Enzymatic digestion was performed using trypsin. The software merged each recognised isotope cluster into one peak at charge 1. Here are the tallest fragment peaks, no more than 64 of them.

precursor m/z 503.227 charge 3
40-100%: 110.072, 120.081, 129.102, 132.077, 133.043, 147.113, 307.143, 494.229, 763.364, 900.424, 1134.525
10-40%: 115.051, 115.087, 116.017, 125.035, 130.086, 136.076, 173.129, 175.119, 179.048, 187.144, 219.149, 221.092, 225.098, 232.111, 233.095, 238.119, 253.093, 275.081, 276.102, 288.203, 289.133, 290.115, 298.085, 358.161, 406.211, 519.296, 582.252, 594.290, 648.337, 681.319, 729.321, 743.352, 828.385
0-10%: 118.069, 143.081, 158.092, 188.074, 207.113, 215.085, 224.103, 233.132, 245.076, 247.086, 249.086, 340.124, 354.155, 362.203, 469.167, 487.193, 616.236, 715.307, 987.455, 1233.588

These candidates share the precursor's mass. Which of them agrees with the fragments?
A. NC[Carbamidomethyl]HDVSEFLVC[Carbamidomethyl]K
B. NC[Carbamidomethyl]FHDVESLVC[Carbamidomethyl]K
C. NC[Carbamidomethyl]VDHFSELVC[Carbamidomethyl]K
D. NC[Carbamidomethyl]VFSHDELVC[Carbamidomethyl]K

Chosen: D (NC[Carbamidomethyl]VFSHDELVC[Carbamidomethyl]K). b and y ions that find a matching peak: 6 for A, 6 for B, 8 for C and 12 for D.

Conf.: 99%
Fragment matches:
110.072 imm(H)
120.081 imm(F)
129.102 y1-H2O
130.086 y1-NH3
133.043 imm(C(cam))
147.113 y1
225.098 SH internal
245.076 DE internal
247.086 a2
253.093 HD internal
275.081 b2
289.133 y2-H2O
290.115 y2-NH3
307.143 y2
340.124 SHD internal
358.161 DEL internal
406.211 y3
469.167 SHDE internal
487.193 FSHD internal
494.229 y8^2
519.296 y4
648.337 y5
763.364 y6
900.424 y7
987.455 y8
1134.525 y9
1233.588 y10